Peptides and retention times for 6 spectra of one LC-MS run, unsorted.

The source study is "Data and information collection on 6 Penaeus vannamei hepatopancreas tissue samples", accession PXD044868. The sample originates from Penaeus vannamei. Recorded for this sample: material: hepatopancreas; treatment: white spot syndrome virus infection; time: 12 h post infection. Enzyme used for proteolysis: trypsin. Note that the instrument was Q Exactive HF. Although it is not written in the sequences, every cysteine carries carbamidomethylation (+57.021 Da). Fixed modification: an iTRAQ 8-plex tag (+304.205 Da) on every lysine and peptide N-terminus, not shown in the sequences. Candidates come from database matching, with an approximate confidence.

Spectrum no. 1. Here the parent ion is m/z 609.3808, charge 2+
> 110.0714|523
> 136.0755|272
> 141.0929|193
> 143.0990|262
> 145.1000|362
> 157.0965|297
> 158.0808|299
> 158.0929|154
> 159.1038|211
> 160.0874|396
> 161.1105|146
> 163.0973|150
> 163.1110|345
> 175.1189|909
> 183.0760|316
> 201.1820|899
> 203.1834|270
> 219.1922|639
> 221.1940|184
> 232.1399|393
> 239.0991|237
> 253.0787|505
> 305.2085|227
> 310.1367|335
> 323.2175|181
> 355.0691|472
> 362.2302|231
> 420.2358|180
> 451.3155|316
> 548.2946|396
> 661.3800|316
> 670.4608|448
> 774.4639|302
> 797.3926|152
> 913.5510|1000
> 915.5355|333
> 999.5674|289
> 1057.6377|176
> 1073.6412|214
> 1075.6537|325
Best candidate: GADIIIVGR
P(correct): 99%
Peak labels:
> 110.0714|523 (unknown)
> 136.0755|272 (unknown)
> 141.0929|193 (unknown)
> 143.0990|262 (unknown)
> 145.1000|362 (unknown)
> 157.0965|297 (unknown)
> 158.0808|299 (unknown)
> 158.0929|154 (y(1)-NH3)
> 159.1038|211 (unknown)
> 160.0874|396 (unknown)
> 161.1105|146 (unknown)
> 163.0973|150 (unknown)
> 163.1110|345 (unknown)
> 175.1189|909 (y(1))
> 183.0760|316 (unknown)
> 201.1820|899 (unknown)
> 203.1834|270 (unknown)
> 219.1922|639 (unknown)
> 221.1940|184 (unknown)
> 232.1399|393 (y(2))
> 239.0991|237 (unknown)
> 253.0787|505 (unknown)
> 305.2085|227 (unknown)
> 310.1367|335 (unknown)
> 323.2175|181 (unknown)
> 355.0691|472 (unknown)
> 362.2302|231 (b(1))
> 420.2358|180 (unknown)
> 451.3155|316 (unknown)
> 548.2946|396 (b(3))
> 661.3800|316 (b(4))
> 670.4608|448 (y(6))
> 774.4639|302 (b(5))
> 797.3926|152 (unknown)
> 913.5510|1000 (unknown)
> 915.5355|333 (unknown)
> 999.5674|289 (unknown)
> 1057.6377|176 (unknown)
> 1073.6412|214 (unknown)
> 1075.6537|325 (unknown)
Elution time: 37.5 minutes

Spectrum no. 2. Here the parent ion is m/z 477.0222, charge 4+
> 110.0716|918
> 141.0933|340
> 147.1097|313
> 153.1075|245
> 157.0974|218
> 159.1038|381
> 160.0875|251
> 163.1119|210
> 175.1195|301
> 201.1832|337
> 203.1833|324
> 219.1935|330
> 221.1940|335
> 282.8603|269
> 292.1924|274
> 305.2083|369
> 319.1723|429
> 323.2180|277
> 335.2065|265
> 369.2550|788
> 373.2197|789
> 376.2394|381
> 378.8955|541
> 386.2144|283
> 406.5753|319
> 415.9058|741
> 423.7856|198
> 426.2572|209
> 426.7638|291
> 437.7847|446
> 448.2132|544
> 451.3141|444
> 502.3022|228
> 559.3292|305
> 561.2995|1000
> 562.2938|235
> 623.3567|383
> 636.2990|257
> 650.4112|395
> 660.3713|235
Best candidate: KHENQVLEGSR
P(correct): 99%
Peak labels:
> 110.0716|918 (imm. H)
> 141.0933|340 (unknown)
> 147.1097|313 (unknown)
> 153.1075|245 (unknown)
> 157.0974|218 (unknown)
> 159.1038|381 (unknown)
> 160.0875|251 (y(3)++)
> 163.1119|210 (unknown)
> 175.1195|301 (y(1))
> 201.1832|337 (unknown)
> 203.1833|324 (unknown)
> 219.1935|330 (unknown)
> 221.1940|335 (unknown)
> 282.8603|269 (unknown)
> 292.1924|274 (b(2)+++)
> 305.2083|369 (tag ion)
> 319.1723|429 (y(3))
> 323.2180|277 (unknown)
> 335.2065|265 (b(3)+++)
> 369.2550|788 (b(1)++)
> 373.2197|789 (b(4)+++)
> 376.2394|381 (unknown)
> 378.8955|541 (unknown)
> 386.2144|283 (unknown)
> 406.5753|319 (unknown)
> 415.9058|741 (b(5)+++)
> 423.7856|198 (unknown)
> 426.2572|209 (unknown)
> 426.7638|291 (unknown)
> 437.7847|446 (b(2)++)
> 448.2132|544 (y(4))
> 451.3141|444 (unknown)
> 502.3022|228 (b(3)++)
> 559.3292|305 (b(4)++)
> 561.2995|1000 (y(5))
> 562.2938|235 (unknown)
> 623.3567|383 (b(5)++)
> 636.2990|257 (unknown)
> 650.4112|395 (unknown)
> 660.3713|235 (y(6))
Elution time: 18.1 minutes

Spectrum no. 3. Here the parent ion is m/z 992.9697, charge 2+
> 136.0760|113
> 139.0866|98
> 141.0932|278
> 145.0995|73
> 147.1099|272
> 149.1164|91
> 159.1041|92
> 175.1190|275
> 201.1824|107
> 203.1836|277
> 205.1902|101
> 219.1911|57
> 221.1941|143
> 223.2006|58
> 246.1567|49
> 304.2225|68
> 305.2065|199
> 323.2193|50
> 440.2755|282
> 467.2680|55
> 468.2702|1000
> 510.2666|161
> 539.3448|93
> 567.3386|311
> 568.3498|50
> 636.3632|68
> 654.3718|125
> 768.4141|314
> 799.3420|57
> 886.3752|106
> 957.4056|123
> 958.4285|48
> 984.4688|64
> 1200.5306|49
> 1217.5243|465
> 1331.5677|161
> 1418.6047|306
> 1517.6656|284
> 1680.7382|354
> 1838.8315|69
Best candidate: YVSNPYASCETYAR
P(correct): 99%
Peak labels:
> 136.0760|113 (imm. Y)
> 139.0866|98 (unknown)
> 141.0932|278 (unknown)
> 145.0995|73 (unknown)
> 147.1099|272 (unknown)
> 149.1164|91 (unknown)
> 159.1041|92 (unknown)
> 175.1190|275 (y(1))
> 201.1824|107 (unknown)
> 203.1836|277 (unknown)
> 205.1902|101 (unknown)
> 219.1911|57 (unknown)
> 221.1941|143 (unknown)
> 223.2006|58 (unknown)
> 246.1567|49 (y(2))
> 304.2225|68 (unknown)
> 305.2065|199 (unknown)
> 323.2193|50 (unknown)
> 440.2755|282 (a(1))
> 467.2680|55 (unknown)
> 468.2702|1000 (b(1))
> 510.2666|161 (y(4))
> 539.3448|93 (a(2))
> 567.3386|311 (b(2))
> 568.3498|50 (unknown)
> 636.3632|68 (b(3)-H2O)
> 654.3718|125 (b(3))
> 768.4141|314 (b(4))
> 799.3420|57 (y(6))
> 886.3752|106 (y(7))
> 957.4056|123 (y(8))
> 958.4285|48 (unknown)
> 984.4688|64 (precursor-NH3++)
> 1200.5306|49 (unknown)
> 1217.5243|465 (y(10))
> 1331.5677|161 (y(11))
> 1418.6047|306 (y(12))
> 1517.6656|284 (y(13))
> 1680.7382|354 (unknown)
> 1838.8315|69 (unknown)
Elution time: 32.1 minutes

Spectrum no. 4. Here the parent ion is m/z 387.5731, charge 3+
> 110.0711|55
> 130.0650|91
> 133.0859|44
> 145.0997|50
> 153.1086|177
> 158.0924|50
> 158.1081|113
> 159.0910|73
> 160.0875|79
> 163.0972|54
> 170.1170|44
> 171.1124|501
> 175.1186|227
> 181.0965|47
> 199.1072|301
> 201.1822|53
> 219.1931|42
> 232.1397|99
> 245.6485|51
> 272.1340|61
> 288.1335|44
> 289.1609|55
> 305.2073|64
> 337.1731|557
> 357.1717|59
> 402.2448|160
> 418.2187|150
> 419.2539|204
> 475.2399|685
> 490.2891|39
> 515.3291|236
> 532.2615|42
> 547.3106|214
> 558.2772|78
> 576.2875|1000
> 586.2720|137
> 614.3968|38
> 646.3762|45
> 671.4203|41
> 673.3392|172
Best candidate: NAGVLLNR
P(correct): 99%
Peak labels:
> 110.0711|55 (unknown)
> 130.0650|91 (unknown)
> 133.0859|44 (unknown)
> 145.0997|50 (unknown)
> 153.1086|177 (unknown)
> 158.0924|50 (y(1)-NH3)
> 158.1081|113 (unknown)
> 159.0910|73 (unknown)
> 160.0875|79 (unknown)
> 163.0972|54 (unknown)
> 170.1170|44 (unknown)
> 171.1124|501 (unknown)
> 175.1186|227 (y(1))
> 181.0965|47 (unknown)
> 199.1072|301 (unknown)
> 201.1822|53 (unknown)
> 219.1931|42 (unknown)
> 232.1397|99 (unknown)
> 245.6485|51 (unknown)
> 272.1340|61 (y(2)-NH3)
> 288.1335|44 (unknown)
> 289.1609|55 (y(2))
> 305.2073|64 (unknown)
> 337.1731|557 (unknown)
> 357.1717|59 (unknown)
> 402.2448|160 (y(3))
> 418.2187|150 (unknown)
> 419.2539|204 (b(1))
> 475.2399|685 (unknown)
> 490.2891|39 (b(2))
> 515.3291|236 (y(4))
> 532.2615|42 (unknown)
> 547.3106|214 (b(3))
> 558.2772|78 (unknown)
> 576.2875|1000 (unknown)
> 586.2720|137 (unknown)
> 614.3968|38 (y(5))
> 646.3762|45 (b(4))
> 671.4203|41 (y(6))
> 673.3392|172 (unknown)
Elution time: 30.4 minutes

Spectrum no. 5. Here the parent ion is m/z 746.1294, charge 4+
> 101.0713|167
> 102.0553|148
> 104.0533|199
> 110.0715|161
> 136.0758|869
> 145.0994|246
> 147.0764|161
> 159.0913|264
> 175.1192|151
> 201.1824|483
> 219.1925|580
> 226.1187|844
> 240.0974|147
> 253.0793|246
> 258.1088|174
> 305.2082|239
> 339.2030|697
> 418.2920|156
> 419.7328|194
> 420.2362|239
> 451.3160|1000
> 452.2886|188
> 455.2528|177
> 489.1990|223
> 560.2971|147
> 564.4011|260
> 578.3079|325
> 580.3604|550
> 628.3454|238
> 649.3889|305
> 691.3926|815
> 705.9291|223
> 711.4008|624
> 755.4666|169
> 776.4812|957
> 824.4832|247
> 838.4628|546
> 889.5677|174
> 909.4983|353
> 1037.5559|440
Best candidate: DGTLFAQYCSDGPALEQLMEK
P(correct): 99%
Peak labels:
> 101.0713|167 (imm. Q)
> 102.0553|148 (imm. E)
> 104.0533|199 (imm. M)
> 110.0715|161 (unknown)
> 136.0758|869 (imm. Y)
> 145.0994|246 (unknown)
> 147.0764|161 (unknown)
> 159.0913|264 (unknown)
> 175.1192|151 (unknown)
> 201.1824|483 (unknown)
> 219.1925|580 (unknown)
> 226.1187|844 (internal GPA)
> 240.0974|147 (internal EQ-H2O)
> 253.0793|246 (unknown)
> 258.1088|174 (internal EQ)
> 305.2082|239 (unknown)
> 339.2030|697 (internal GPAL)
> 418.2920|156 (unknown)
> 419.7328|194 (unknown)
> 420.2362|239 (b(1))
> 451.3160|1000 (y(1))
> 452.2886|188 (unknown)
> 455.2528|177 (unknown)
> 489.1990|223 (unknown)
> 560.2971|147 (b(3)-H2O)
> 564.4011|260 (unknown)
> 578.3079|325 (b(3))
> 580.3604|550 (y(2))
> 628.3454|238 (unknown)
> 649.3889|305 (unknown)
> 691.3926|815 (b(4))
> 705.9291|223 (unknown)
> 711.4008|624 (y(3))
> 755.4666|169 (unknown)
> 776.4812|957 (unknown)
> 824.4832|247 (y(4))
> 838.4628|546 (b(5))
> 889.5677|174 (unknown)
> 909.4983|353 (b(6))
> 1037.5559|440 (b(7))
Elution time: 53.9 minutes

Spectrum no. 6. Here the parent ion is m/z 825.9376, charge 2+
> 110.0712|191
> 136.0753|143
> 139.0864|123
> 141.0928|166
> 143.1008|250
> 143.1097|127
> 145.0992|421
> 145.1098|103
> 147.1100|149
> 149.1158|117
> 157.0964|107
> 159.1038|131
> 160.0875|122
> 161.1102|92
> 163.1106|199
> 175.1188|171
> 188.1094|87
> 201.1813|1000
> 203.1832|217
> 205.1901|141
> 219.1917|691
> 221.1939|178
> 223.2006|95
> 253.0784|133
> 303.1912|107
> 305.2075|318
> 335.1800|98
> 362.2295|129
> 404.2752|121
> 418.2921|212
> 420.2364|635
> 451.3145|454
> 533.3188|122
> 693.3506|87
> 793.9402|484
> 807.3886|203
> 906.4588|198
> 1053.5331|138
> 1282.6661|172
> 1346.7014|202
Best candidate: DLCNVFM(+15.99)K
P(correct): 99%
Peak labels:
> 110.0712|191 (unknown)
> 136.0753|143 (unknown)
> 139.0864|123 (unknown)
> 141.0928|166 (unknown)
> 143.1008|250 (unknown)
> 143.1097|127 (unknown)
> 145.0992|421 (unknown)
> 145.1098|103 (unknown)
> 147.1100|149 (unknown)
> 149.1158|117 (unknown)
> 157.0964|107 (unknown)
> 159.1038|131 (unknown)
> 160.0875|122 (unknown)
> 161.1102|92 (unknown)
> 163.1106|199 (unknown)
> 175.1188|171 (unknown)
> 188.1094|87 (unknown)
> 201.1813|1000 (unknown)
> 203.1832|217 (unknown)
> 205.1901|141 (unknown)
> 219.1917|691 (unknown)
> 221.1939|178 (unknown)
> 223.2006|95 (unknown)
> 253.0784|133 (unknown)
> 303.1912|107 (unknown)
> 305.2075|318 (tag ion)
> 335.1800|98 (unknown)
> 362.2295|129 (unknown)
> 404.2752|121 (unknown)
> 418.2921|212 (unknown)
> 420.2364|635 (b(1))
> 451.3145|454 (y(1))
> 533.3188|122 (b(2))
> 693.3506|87 (b(3))
> 793.9402|484 (precursor-CH4SO++)
> 807.3886|203 (b(4))
> 906.4588|198 (b(5))
> 1053.5331|138 (b(6))
> 1282.6661|172 (unknown)
> 1346.7014|202 (unknown)
Elution time: 39.8 minutes